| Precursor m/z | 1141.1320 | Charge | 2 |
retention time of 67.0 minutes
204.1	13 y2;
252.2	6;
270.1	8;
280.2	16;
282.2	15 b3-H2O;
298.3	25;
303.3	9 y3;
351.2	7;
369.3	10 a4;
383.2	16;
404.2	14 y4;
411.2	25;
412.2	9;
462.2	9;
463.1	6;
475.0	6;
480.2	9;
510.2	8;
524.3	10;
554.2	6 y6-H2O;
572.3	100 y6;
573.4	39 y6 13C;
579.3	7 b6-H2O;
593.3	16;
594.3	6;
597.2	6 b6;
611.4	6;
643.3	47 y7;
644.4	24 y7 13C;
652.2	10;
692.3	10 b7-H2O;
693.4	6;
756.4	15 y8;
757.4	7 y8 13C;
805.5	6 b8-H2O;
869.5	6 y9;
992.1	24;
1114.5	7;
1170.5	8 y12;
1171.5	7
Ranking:
#1 VTVPSLILQC[Carbamidomethyl]ADDIIAPATVGK, good
Formula: C101H173N25O32S
Matched intensity: 58%
Bond coverage: 9 of 21
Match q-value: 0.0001
Protein match: Sigma factor SigB regulation protein RsbQ (rsbQ, O07015)
Organism: Bacillus subtilis

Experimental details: The sample under study is from Bacillus subtilis subsp. subtilis NCIB 3610 = ATCC 6051 = DSM 10. Sample details: strain: NCIB 3610; material: pellicle biofilm cells; time: 28 h. Peptides were generated by digestion with trypsin. Ions fragmented via HCD. Fragment masses are of low resolution, good to about 0.5 m/z.